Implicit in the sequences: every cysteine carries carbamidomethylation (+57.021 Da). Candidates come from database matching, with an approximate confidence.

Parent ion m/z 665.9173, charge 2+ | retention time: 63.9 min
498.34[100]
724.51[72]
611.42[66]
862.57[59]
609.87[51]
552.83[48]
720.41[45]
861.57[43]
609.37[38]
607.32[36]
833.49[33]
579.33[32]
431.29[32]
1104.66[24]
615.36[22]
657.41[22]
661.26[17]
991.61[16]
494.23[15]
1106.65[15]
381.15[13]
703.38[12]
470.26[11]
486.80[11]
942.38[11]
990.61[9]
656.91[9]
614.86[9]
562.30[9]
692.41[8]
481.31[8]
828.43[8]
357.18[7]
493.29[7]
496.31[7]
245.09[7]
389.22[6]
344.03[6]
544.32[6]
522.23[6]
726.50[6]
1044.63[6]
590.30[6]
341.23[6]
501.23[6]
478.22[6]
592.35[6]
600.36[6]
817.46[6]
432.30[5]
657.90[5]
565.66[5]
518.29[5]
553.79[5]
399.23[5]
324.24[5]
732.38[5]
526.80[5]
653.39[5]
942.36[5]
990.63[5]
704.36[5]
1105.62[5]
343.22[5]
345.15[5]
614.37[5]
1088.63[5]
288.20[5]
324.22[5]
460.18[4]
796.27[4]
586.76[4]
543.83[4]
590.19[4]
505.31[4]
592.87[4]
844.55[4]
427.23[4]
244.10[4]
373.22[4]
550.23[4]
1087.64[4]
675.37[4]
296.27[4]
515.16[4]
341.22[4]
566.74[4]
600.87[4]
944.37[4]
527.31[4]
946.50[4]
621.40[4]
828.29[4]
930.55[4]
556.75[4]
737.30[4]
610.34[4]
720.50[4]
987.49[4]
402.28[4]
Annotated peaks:
- 288.20: y2
- 498.34: y4
- 611.42: y5
- 724.51: y6
- 861.57: y7
- 431.29: y7²⁺
- 990.61: y8
- 1104.66: y9
- 552.83: y9²⁺
- 609.37: y10²⁺
- 341.22: b3
- 470.26: b4
- 607.32: b5
- 720.41: b6
- 833.49: b7
- 930.55: b8
- 481.31: y4-NH3
- 844.55: y7-NH3
- 486.80: y8-H2O²⁺
- 1087.64: y9-NH3
- 543.83: y9-H2O²⁺
- 544.32: y9-NH3²⁺
- 600.36: y10-H2O²⁺
- 590.30: b5-NH3
- 703.38: b6-NH3
- 579.33: a5
- 692.41: a6
- 656.91: prec-H2O²⁺
- 657.41: prec-NH3²⁺
- 244.10: internal-NE
- 357.18: internal-LNE
- 381.15: internal-NEH
- 494.23: internal-LNEH
- 609.87: y10²⁺ M+1
Best hit: LLNEHLIPLLR [toss-up]; or ILNEHLIPLLR [toss-up]
Neutral mass: 1329.820 Da

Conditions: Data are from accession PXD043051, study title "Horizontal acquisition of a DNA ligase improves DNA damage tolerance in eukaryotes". In terms of species, the sample is from Adineta vaga. The sample: material: whole animal soluble protein extract. The digesting enzyme was trypsin. Spectrometer: timsTOF Pro.